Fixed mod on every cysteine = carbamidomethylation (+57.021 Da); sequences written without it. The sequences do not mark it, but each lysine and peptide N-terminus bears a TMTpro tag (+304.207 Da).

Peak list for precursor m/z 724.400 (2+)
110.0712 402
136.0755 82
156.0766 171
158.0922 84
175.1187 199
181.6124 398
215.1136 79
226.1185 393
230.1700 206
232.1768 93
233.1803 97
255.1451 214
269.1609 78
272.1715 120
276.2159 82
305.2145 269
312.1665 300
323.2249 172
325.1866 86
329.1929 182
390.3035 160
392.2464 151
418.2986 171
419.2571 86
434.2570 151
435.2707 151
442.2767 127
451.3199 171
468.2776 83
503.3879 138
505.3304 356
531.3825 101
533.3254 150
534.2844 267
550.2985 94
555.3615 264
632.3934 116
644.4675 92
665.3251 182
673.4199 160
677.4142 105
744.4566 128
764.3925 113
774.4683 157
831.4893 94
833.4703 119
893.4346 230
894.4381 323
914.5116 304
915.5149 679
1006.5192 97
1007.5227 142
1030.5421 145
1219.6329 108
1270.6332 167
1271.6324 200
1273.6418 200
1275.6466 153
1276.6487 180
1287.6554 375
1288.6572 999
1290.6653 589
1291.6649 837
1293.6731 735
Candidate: NDMVELLGPR
Certainty: near certain, 99%
Mods: only the fixed ones
Theoretical neutral mass: 1446.7825 Da
Bond coverage: 9 of 9
Protein match: Mitochondrial inner membrane m-AAA protease component AFG3L2 (AFG3L2, Q9Y4W6)
Species: Homo sapiens
Marked peaks: 158.0922 y1-17, 175.1187 y1, 255.1451 y2-17, 272.1715 y2, 305.2145 intact tag, 312.1665 y3-17, 329.1929 y3, 419.2571 b1, 442.2767 y4, 534.2844 b2, 555.3615 y5, 665.3251 b3, 764.3925 b4, 893.4346 b5, 914.5116 y8, 1006.5192 b6

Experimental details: Species: Homo sapiens. Recorded for this sample: material: Merkel cell carcinoma cells. The digestion used trypsin. The instrument in this experiment was Orbitrap Eclipse; ions were fragmented by HCD.